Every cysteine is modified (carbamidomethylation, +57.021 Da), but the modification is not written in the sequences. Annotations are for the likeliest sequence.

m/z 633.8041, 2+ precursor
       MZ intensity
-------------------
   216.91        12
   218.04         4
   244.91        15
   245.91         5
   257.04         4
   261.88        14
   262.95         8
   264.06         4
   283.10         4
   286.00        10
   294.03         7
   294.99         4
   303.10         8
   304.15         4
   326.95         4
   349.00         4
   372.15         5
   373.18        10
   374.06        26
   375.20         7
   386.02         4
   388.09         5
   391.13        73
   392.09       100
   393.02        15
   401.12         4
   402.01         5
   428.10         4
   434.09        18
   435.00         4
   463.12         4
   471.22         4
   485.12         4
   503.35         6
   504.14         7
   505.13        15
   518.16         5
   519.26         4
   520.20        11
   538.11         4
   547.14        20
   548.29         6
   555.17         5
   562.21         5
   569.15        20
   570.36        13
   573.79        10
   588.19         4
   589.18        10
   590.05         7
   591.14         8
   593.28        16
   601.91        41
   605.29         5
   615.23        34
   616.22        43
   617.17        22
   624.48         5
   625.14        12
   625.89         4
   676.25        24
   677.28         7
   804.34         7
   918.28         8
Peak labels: 244.91 (b2-17) | 261.88 (b2) | 286.00 (y2-17) | 303.10 (y2) | 349.00 (b3) | 434.09 (y3) | 463.12 (b4) | 547.14 (y4) | 548.29 (y4 M+1) | 591.14 (b5) | 676.25 (y5) | 677.28 (y5 M+1) | 804.34 (y6) | 918.28 (y7)
Peptide: M(ox)NSNKELMQR
Confidence: 0.99
Mods: oxidation on M1 | Molecular formula: C49H87N17O18S2 | Calculated mass: 1265.5856 Da | Precursor error: +6.3 ppm | Explained intensity: 19% | Bonds covered: 7 of 9 | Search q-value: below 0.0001 | Organism: Escherichia coli

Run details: The sample was taken from Escherichia coli. The sample: material: cells. The enzyme used for digestion was trypsin. The instrument in this experiment was LTQ Orbitrap Elite; ions were fragmented by CID. Fragments were measured at unit resolution, so match them within 0.5 m/z.